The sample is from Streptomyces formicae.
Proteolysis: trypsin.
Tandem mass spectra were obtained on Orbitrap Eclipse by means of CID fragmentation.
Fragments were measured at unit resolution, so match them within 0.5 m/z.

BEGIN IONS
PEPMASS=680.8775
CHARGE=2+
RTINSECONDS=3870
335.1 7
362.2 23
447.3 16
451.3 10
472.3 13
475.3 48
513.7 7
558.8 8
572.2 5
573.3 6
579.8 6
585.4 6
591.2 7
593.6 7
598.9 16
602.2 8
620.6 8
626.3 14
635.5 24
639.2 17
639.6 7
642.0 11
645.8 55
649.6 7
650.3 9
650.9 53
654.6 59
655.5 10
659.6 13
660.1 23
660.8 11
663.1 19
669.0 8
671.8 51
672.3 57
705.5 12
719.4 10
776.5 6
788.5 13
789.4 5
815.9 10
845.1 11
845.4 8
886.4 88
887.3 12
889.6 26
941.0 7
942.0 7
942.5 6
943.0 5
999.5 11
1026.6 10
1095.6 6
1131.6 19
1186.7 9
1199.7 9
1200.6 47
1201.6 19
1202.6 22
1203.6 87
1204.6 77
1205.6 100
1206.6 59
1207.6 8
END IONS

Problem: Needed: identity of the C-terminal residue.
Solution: Arginine, i.e. R.

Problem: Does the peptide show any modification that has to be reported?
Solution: Yes, this peptide carries a TMTpro tag on the N-terminus and carbamidomethylation on C8.

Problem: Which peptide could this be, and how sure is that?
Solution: [+304.2071]-GLPFGIHC[+57.0215]R
Conf.: 99%
Not ruled out: n/a

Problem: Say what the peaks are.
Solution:
335.1	y2+
362.2	b1+
447.3	a2+
472.3	y3+
475.3	b2+
572.2	b3+
585.4	y4+
672.3	precursor-H2O++
719.4	b4+
776.5	b5+
886.4	y7+
887.3	y7+ isotope
889.6	b6+
999.5	y8+
1026.6	b7+
1186.7	b8+